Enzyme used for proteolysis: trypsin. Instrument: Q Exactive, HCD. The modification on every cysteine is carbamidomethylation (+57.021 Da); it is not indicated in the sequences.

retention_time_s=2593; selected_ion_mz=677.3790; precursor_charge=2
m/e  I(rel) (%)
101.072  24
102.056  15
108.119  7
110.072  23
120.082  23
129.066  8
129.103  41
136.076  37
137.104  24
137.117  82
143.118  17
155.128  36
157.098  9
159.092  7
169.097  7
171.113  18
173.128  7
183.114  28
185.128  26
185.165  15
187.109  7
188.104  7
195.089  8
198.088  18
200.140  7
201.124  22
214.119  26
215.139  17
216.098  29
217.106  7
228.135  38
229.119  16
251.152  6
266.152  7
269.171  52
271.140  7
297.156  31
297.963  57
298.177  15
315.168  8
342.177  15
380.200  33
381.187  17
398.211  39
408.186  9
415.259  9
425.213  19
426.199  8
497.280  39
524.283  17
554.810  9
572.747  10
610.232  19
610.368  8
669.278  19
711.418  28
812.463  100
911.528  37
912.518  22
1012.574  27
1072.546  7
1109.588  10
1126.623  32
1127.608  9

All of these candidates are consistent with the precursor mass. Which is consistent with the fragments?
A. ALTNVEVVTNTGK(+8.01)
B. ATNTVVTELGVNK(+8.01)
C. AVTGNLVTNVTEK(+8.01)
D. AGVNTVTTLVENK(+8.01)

Chosen: D (AGVNTVTTLVENK(+8.01)). Looking at matched b and y ions, we get 2 for A, 2 for B, 3 for C and 13 for D.

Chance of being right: 0.99
Peak assignments: y1 +K(+8.01) 155.128; y2 +N 269.171; y3 +E 398.211; y4 +V 497.280; y5 +L 610.368; y6 +T 711.418; y7 +T 812.463; y8 +V 911.528; y9 +T 1012.574; y10 +N 1126.623; b2 +AG 129.066; b3 +V 228.135; b4 +N 342.177; y1-H2O 137.117; y3-H2O 380.200; y3-NH3 381.187; y10-NH3 1109.588; y10-H2O²⁺ 554.810; b5-H2O 425.213; b5-NH3 426.199; b6-H2O 524.283; a2 101.072; a3 200.140; internal GV-CO 129.103; internal GV 157.098; internal TV-CO 173.128; internal TV-H2O 183.114; internal NT-CO 188.104; internal NT-H2O 198.088; internal TV 201.124; internal VN 214.119; internal TL 215.139; internal NT 216.098; internal VE 229.119; internal GVN 271.140; internal VNT-H2O 297.156; internal VNT 315.168; internal VTTL 415.259; imm(E) 102.056